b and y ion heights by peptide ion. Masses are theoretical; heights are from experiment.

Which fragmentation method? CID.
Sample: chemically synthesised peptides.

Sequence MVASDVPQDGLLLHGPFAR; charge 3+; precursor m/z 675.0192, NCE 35
231.116	5	b2
302.153	3	b3
504.212	2	b5
540.819	1	y10^2
547.299	1	y5
598.333	4	y11^2
603.281	6	b6
710.888	43	y13^2
760.423	10	y14^2
817.936	11	y15^2
861.452	20	y16^2
896.971	100	y17^2
946.505	5	y18^2

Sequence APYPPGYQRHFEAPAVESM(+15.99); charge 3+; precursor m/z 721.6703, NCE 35
253.085	7	y2
332.160	3	b3
382.128	3	y3
481.196	1	y4
584.288	1	b10^2
649.286	4	y6
657.823	2	b11^2
709.330	3	y12^2
757.862	16	b13^2
790.862	3	y13^2
806.389	1	b14^2
841.907	15	b15^2
867.899	5	y15^2
891.442	61	b16^2
916.425	40	y16^2
955.963	100	b17^2
997.957	17	y17^2
999.479	52	b18^2

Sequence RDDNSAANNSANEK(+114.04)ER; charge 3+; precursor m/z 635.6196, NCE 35
304.162	20	y2
330.141	1	b6^2
365.659	3	b7^2
387.162	4	b3
422.681	8	b8^2
430.715	3	y6^2
474.231	4	y7^2
479.702	5	b9^2
523.218	34	b10^2
531.252	11	y8^2
546.299	9	y3
558.737	2	b11^2
588.237	27	b5
615.758	16	b12^2
623.792	100	y10^2
659.274	20	b6
675.342	6	y4
680.280	6	b13^2
702.827	14	y12^2
730.311	10	b7
759.848	6	y13^2
789.385	25	y5
801.349	4	b14^2
844.354	18	b8
860.422	19	y6
865.870	13	b15^2
947.454	9	y7
1045.429	3	b10
1116.466	3	b11

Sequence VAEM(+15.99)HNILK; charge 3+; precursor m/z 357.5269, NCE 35
147.113	4	y1
171.113	11	b2
244.166	2	y4^2
260.197	2	y2
292.628	2	b5^2
300.155	2	b3
349.650	5	b6^2
386.213	8	y6^2
406.192	1	b7^2
450.734	35	y7^2
462.734	3	b8^2
486.253	100	y8^2
487.324	8	y4

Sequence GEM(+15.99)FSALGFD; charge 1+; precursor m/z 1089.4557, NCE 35
334.107	2	b3
481.175	1	b4
522.256	2	y5
568.207	3	b5
609.288	3	y6
639.244	11	b6
752.328	46	b7
756.356	4	y7
809.350	25	b8
903.392	5	y8
956.418	100	b9

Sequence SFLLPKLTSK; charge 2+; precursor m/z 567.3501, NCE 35
235.108	24	b2
337.216	6	y6^2
348.192	49	b3
393.758	1	y7^2
450.781	22	b8^2
461.276	10	b4
494.297	1	b9^2
523.834	6	y9^2
558.329	36	b5
576.372	2	y5
673.424	100	y6
786.508	28	y7
899.592	24	y8
900.555	9	b8
987.587	3	b9

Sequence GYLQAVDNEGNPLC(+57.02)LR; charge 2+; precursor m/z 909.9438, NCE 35
288.203	5	y2
334.176	6	b3
448.234	21	y3
462.235	3	b4
533.272	8	b5
561.318	4	y4
594.277	2	y10^2
632.340	17	b6
658.370	100	y5
679.330	3	y12^2
743.359	8	y13^2
747.367	8	b7
772.413	15	y6
799.901	10	y14^2
829.435	40	y7
861.410	9	b8
881.433	20	y15^2
958.477	12	y8
990.453	11	b9
1047.474	5	b10
1072.520	15	y9
1161.517	29	b11
1187.547	46	y10
1258.570	2	b12
1286.616	18	y11
1357.653	25	y12
1371.654	12	b13
1485.711	2	y13
1531.685	5	b14
1644.769	5	b15

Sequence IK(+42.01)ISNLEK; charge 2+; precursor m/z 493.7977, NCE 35
147.113	3	y1
276.155	2	y2
284.197	39	b2
389.239	2	y3
397.281	10	b3
420.745	37	b7^2
437.256	12	y7^2
484.313	22	b4
503.282	4	y4
590.314	29	y5
703.398	100	y6
711.440	2	b6
840.483	7	b7
873.504	8	y7